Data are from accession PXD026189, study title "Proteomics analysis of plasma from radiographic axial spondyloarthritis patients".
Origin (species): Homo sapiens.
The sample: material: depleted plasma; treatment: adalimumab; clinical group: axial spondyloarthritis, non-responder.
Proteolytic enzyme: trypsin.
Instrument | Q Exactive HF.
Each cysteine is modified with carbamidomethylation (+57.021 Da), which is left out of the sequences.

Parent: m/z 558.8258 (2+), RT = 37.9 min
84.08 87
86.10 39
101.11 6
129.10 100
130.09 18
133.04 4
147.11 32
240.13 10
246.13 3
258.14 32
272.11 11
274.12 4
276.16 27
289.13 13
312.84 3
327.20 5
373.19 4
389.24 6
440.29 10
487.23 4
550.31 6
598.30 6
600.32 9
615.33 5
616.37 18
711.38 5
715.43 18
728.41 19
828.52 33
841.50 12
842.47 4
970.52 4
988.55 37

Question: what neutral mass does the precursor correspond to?
That works out to 1115.637 Da: (m/z − 1.00728) × 2.

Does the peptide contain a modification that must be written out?
No, none to report.

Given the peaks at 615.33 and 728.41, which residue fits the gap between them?
Observed 113.08, residue mass 113.08, matched to leucine or isoleucine (L/I).

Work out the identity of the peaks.
- immonium K-NH3, 84.08
- immonium L/I, 86.10
- a1, 101.11
- y1-H2O, 129.10
- y1-NH3, 130.09
- immonium C(cam), 133.04
- y1, 147.11
- internal CL-CO, 246.13
- y2-H2O, 258.14
- b2-NH3, 272.11
- internal CL, 274.12
- y2, 276.16
- b2, 289.13
- internal LVN, 327.20
- internal CLV, 373.19
- y3, 389.24
- internal LVNL, 440.29
- internal CLVN, 487.23
- precursor-NH3^2, 550.31
- b5-NH3, 598.30
- b5, 615.33
- y5, 616.37
- b6-NH3, 711.38
- y6, 715.43
- b6, 728.41
- y7, 828.52
- b7, 841.50
- y8, 988.55

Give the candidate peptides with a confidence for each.
1. KCLVNLIEK [very high]

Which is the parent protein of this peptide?
Complement factor B (CFB, P00751), residues 291 to 299.

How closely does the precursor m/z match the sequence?
Against the calculated m/z of 558.8259, the error is -0.2 ppm.

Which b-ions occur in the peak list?
b2, b5, b6 and b7.